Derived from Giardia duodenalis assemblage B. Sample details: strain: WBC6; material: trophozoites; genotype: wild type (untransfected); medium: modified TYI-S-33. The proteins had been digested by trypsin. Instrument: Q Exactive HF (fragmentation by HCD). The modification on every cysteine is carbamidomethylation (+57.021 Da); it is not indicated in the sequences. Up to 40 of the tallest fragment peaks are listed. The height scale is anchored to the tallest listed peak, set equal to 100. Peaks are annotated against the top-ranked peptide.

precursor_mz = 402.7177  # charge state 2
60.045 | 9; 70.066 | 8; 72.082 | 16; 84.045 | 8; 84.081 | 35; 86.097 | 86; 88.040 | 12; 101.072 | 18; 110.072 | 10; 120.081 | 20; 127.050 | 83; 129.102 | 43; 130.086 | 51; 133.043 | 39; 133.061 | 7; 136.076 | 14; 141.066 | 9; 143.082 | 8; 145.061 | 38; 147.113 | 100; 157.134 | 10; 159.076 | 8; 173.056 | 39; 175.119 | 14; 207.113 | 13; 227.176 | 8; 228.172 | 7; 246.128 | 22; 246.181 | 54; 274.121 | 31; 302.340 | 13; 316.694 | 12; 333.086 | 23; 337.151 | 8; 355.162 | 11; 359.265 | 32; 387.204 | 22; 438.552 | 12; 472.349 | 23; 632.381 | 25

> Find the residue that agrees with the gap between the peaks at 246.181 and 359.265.
Delta = 113.084; match: leucine or isoleucine (L/I) (residue mass 113.084).

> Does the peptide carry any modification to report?
The answer is no.

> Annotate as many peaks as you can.
147.113,y1
246.181,y2
359.265,y3
472.349,y4
632.381,y5
316.694,y5++
173.056,b2
333.086,b3
129.102,y1-H2O
130.086,y1-NH3
228.172,y2-H2O
145.061,a2
227.176,internal II
246.128,internal CI-CO
274.121,internal CI
387.204,internal CII
72.082,Imm-V
84.081,Imm-K-NH3
86.097,Imm-L/I
88.040,Imm-D
133.043,Imm-C(cam)

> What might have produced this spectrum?
GDCIIVK (secure, 99%)

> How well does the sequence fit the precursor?
The computed m/z is 402.7178; the error is therefore -0.3 ppm.

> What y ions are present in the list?
y1, y2, y3, y4 and y5.

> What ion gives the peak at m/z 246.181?
It is y2 at m/z 246.181: the last 2 residues (VK), charge 1+.